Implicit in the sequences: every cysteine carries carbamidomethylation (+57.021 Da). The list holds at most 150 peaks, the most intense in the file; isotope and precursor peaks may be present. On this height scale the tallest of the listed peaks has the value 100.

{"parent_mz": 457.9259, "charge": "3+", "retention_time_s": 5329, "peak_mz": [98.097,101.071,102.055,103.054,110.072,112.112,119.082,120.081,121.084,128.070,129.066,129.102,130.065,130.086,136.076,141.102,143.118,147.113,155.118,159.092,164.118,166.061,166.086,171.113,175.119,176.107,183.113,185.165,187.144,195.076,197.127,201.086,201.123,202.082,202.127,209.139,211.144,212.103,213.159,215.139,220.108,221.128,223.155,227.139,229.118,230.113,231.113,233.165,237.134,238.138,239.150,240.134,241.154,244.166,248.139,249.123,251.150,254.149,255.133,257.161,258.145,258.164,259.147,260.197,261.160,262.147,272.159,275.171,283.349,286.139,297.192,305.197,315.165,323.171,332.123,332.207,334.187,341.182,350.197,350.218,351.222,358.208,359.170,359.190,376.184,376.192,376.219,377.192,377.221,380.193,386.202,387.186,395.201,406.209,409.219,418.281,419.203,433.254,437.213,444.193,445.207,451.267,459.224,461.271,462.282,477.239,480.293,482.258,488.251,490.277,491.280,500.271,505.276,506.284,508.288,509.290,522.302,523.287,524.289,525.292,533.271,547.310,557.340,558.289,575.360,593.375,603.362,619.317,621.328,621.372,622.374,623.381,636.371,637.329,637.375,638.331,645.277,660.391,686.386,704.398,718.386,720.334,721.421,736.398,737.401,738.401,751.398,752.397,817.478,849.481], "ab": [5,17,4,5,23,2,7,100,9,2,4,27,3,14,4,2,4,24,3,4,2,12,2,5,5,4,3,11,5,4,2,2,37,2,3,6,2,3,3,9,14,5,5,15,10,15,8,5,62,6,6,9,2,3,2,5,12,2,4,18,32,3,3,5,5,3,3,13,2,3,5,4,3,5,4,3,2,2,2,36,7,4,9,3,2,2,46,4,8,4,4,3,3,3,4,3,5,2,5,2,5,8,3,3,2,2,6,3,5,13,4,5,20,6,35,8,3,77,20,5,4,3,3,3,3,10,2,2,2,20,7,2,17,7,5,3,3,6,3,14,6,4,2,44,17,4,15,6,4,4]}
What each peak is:
101.071	immonium Q
110.072	immonium H
120.081	immonium F
121.084	immonium F isotope
129.102	y1-H2O
130.086	y1-NH3
143.118	internal GL-CO
147.113	y1
171.113	internal GL
187.144	internal LT-CO
197.127	internal LT-H2O
201.123	internal LD-CO
202.127	internal LD-CO isotope
209.139	a2
212.103	internal TQ-H2O
215.139	internal LT
221.128	internal FT-CO
223.155	internal HL-CO
229.118	internal LD
230.113	internal TQ
231.113	internal FT-H2O
233.165	internal IF-CO
237.134	b2
238.138	b2 isotope
249.123	internal FT
251.150	internal HL
254.149	internal LTG-H2O
257.161	y2-H2O
258.145	y2-NH3
258.164	y2-H2O isotope
259.147	y2-NH3 isotope
261.160	internal IF
262.147	y4²⁺
272.159	internal LTG
275.171	y2
286.139	internal GLD
332.207	b3-H2O
350.218	b3
351.222	b3 isotope
358.208	y3-H2O
359.190	y3-NH3
376.184	internal DIF
376.219	y3
377.221	y3 isotope
387.186	internal TGLD
409.219	internal HLTG
433.254	b4-H2O
451.267	b4
480.293	a5
490.277	b5-H2O
491.280	b5-H2O isotope
505.276	y4-H2O
506.284	y4-H2O isotope
508.288	b5
509.290	b5 isotope
523.287	y4
524.289	y4 isotope
525.292	y4 2nd isotope
593.375	a6
603.362	b6-H2O
621.372	b6
622.374	b6 isotope
623.381	b6 2nd isotope
636.371	y5
637.375	y5 isotope
686.386	precursor²⁺
718.386	b7-H2O
736.398	b7
737.401	b7 isotope
738.401	b7 2nd isotope
751.398	y6
752.397	y6 isotope
849.481	b8
Proposed peptides:
#1 VHLTGLDIFTQK: 99%
Modifications: none | Chemical formula: C63H102N16O18 | Mass error: +0.1 ppm | Intensity explained: 75% | Protein match: Eukaryotic translation initiation factor 5A (LOC127361630, A0A8P4KCQ4) | Measured neutral mass: 1370.756 Da

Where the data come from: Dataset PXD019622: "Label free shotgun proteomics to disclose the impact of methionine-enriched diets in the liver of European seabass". The sample originates from Dicentrarchus labrax. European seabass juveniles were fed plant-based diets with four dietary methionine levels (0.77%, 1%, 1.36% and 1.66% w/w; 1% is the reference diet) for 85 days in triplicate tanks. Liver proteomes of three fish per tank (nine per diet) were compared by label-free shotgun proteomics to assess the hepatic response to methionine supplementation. Sample details: material: liver; time: 85 days of feeding. Protease: trypsin. The measurements were made on Q Exactive.